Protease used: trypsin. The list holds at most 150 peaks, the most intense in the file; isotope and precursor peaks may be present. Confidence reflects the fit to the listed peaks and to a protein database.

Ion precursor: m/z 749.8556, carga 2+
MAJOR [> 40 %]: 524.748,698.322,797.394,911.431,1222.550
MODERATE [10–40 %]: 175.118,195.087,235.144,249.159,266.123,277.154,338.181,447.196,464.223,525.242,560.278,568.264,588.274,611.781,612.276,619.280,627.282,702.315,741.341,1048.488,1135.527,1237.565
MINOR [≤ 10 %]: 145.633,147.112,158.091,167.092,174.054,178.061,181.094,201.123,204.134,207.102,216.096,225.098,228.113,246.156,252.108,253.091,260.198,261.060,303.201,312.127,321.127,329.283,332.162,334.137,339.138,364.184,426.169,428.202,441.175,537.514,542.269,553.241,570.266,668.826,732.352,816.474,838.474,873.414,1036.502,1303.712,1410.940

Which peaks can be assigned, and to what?
175.118 (y1), 246.156 (y2), 464.223 (y3), 627.282 (y4), 698.322 (y5), 797.394 (y6), 911.431 (y7), 1048.488 (y8), 524.748 (y8^2), 1135.527 (y9), 568.264 (y9^2), 1222.550 (y10), 611.781 (y10^2), 277.154 (b2), 364.184 (b3), 588.274 (b5), 702.315 (b6), 158.091 (y1-17), 447.196 (y3-17), 570.266 (b5-18), 428.202 (b8-17^2), 249.159 (a2), 560.278 (a5), 741.341 (precursor-17^2), 201.123 (internal IS), 225.098 (internal SH), 252.108 (internal HN), 312.127 (internal SSH), 321.127 (internal SHN-18), 339.138 (internal SHN), 426.169 (internal SSHN)

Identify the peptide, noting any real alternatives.
YISSHNVAYW[Dioxidation]AR (90%)

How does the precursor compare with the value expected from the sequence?
The calculated m/z comes out at 749.8573, for an error of -2.3 ppm.

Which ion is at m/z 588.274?
The annotation at m/z 588.274 is b5, which stands for the first 5 residues (YISSH), charge 1+.

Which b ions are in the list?
b2, b3, b5 and b6.

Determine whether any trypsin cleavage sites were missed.
No.